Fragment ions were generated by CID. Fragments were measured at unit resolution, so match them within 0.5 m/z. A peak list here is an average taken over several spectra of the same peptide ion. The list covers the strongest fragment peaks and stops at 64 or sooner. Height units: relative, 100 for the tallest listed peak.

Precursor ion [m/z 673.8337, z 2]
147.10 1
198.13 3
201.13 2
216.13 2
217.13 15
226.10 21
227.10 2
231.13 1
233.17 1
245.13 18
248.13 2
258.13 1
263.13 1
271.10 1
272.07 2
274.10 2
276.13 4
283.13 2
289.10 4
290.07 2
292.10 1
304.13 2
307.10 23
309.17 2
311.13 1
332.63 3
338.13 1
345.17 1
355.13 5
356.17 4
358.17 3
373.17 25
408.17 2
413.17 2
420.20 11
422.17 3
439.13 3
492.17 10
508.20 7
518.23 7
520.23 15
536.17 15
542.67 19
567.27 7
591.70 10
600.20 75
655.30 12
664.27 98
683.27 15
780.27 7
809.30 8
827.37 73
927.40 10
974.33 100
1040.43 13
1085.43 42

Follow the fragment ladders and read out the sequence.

The precursor m/z of 673.8337 at charge 2+ translates to a neutral mass of 1345.653 Da.

The y ladder begins at 19.018 (water plus a proton) and is read from the C-terminus:
y1 147.10: +128.08 = K/Q
y? 307.10: +160.00 = possibly C + G
y? 420.20: +113.10 = L/I
y? 567.27: +147.07 = F
y? 664.27: +97.00 = P
y? 827.37: +163.10 = Y
y? 974.33: +146.96 = F
End of the y ladder to MH+: 372.33 = tentatively W + W

b ladder from the N-terminus, baseline proton = 1.007:
b2 245.13: +244.12 = possibly D + E, or F + P, or L/I + M, or M(+15.99) + P
b3 373.17: +128.04 = K/Q
b4 520.23: +147.06 = F
b5 683.27: +163.04 = Y
b6 780.27: +97.00 = P
b7 927.40: +147.13 = F
b8 1040.43: +113.03 = L/I
Remaining mass between the last b ion and MH+ - H2O: 288.22 = a gap of unknown composition

Combined: <gap 244.12>(K/Q)FYPFL<gap 160.00>(K/Q). These steps give only the mass of each gap. I and L are not distinguished.

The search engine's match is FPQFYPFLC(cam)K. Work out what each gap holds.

FP weighs 244.121, for the gap of 244.12.
C(cam) weighs 160.031, for the gap of 160.00.
The whole peptide comes to 1345.653 Da, against 1345.653 measured.

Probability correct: 99%
Ions assigned:
- y1, 147.10
- y2, 307.10
- y3, 420.20
- y4, 567.27
- y5, 664.27
- y5 2+, 332.63
- y6, 827.37
- y7, 974.33
- y9 2+, 600.20
- b2, 245.13
- b3, 373.17
- b4, 520.23
- b5, 683.27
- b6, 780.27
- b7, 927.40
- b8, 1040.43
- y2-H2O, 289.10
- y6-H2O, 809.30
- y8-NH3, 1085.43
- b3-H2O, 355.13
- a2, 217.13
- a3, 345.17
- a4, 492.17
- a5, 655.30